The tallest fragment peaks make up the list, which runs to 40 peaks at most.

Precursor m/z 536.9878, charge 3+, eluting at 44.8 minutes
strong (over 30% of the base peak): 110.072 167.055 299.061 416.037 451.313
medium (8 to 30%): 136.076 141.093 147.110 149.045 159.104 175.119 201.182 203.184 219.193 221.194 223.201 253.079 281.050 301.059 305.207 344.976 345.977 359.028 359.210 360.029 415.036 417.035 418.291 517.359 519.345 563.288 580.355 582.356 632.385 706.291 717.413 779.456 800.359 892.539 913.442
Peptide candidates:
#1 (itraq8)-LVDFLHEK(itraq8) (high)
Mods: an iTRAQ 8-plex tag on the N-terminus and an iTRAQ 8-plex tag on K8; Molecular formula: C61[13C]14H121N17[15N]2O19; Protein: 2Fe-2S ferredoxin-type domain-containing protein (C7M84_017826, A0A3R7P924); Position in protein: 56-63; Observed mass: 1607.942 Da; Order not shown by the fragments: none
Peaks accounted for: imm(H) 110.072 | y1 451.313 | y3(2+) 359.210 | b1 418.291 | b3 632.385 | y2 580.355 | b4 779.456 | b2 517.359 | b5 892.539 | y3 717.413

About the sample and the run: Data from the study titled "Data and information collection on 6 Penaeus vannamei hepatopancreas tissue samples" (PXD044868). Organism(s): Penaeus vannamei. Protein digestion was performed with trypsin. Acquisition instrument: Q Exactive HF.